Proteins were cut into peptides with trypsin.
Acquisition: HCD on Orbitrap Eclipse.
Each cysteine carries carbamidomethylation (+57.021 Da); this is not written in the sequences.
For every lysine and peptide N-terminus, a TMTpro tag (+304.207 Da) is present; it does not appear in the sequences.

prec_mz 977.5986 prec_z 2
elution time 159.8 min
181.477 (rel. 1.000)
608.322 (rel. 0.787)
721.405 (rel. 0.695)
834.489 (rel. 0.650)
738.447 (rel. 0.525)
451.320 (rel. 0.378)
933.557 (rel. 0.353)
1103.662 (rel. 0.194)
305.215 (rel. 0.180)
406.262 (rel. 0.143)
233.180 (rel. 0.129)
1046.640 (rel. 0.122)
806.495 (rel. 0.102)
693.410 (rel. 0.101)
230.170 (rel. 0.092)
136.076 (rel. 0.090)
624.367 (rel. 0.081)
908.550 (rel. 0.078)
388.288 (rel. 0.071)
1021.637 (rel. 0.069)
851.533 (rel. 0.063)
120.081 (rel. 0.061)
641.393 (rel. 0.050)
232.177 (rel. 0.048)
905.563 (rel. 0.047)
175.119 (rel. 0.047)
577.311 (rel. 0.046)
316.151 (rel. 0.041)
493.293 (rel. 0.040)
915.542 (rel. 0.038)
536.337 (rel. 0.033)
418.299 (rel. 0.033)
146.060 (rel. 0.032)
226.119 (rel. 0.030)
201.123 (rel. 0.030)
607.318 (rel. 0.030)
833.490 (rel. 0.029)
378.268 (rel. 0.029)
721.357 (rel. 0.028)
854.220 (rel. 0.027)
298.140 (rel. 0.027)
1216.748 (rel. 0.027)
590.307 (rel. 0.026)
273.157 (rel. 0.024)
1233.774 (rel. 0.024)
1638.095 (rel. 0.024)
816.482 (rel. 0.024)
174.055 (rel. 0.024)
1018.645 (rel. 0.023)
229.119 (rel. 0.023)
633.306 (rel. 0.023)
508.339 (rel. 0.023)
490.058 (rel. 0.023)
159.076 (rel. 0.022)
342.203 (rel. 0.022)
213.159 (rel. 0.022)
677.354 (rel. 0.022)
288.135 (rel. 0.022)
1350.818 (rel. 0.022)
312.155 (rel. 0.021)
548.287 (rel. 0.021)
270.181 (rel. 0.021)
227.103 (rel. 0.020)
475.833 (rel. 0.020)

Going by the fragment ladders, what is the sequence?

The neutral mass of the precursor (m/z 977.5986, 2+) is 1953.183 Da.

Beginning at water plus a proton (19.018), read the y ions from the C-terminus:
y1 451.320: +432.302 = K(+304.21)
y2 641.393: +190.073 = W(+3.99)
y3 738.447: +97.054 = P
y4 851.533: +113.086 = L/I
y5 908.550: +57.017 = G
y6 1021.637: +113.087 = L/I
Gap from the last y ion to MH+: 932.55 = an unread stretch

b fragments, read from the N-terminus, starting with one proton (1.007):
b1 406.262: +405.255 = T with the terminal +304.21
b2 493.293: +87.031 = S
b3 608.322: +115.029 = D
b4 721.405: +113.083 = L/I
b5 834.489: +113.084 = L/I
b6 933.557: +99.068 = V
b7 1046.640: +113.083 = L/I
b8 1103.662: +57.022 = G
b9 1216.748: +113.086 = L/I
(MH+ - H2O) less the final b ion: 719.43 = an unread stretch

The matched peptide reads TSDLIVLGLPW(+3.99)K and has a calculated mass of 1953.180 Da. These steps cannot tell L from I.

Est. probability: 90%
Peak labels:
451.320	y1
641.393	y2
738.447	y3
851.533	y4
908.550	y5
1021.637	y6
406.262	b1
493.293	b2
608.322	b3
721.405	b4
834.489	b5
933.557	b6
1046.640	b7
1103.662	b8
1216.748	b9
624.367	y2-NH3
590.307	b3-H2O
816.482	b5-H2O
915.542	b6-H2O
378.268	a1
693.410	a4
806.495	a5
905.563	a6
1018.645	a7
201.123	DL-CO internal
213.159	IV internal
229.119	DL internal
270.181	VLG internal
288.135	PW(+3.99) internal
298.140	SDL-H2O internal
316.151	SDL internal
342.203	DLI internal
305.215	cleaved tag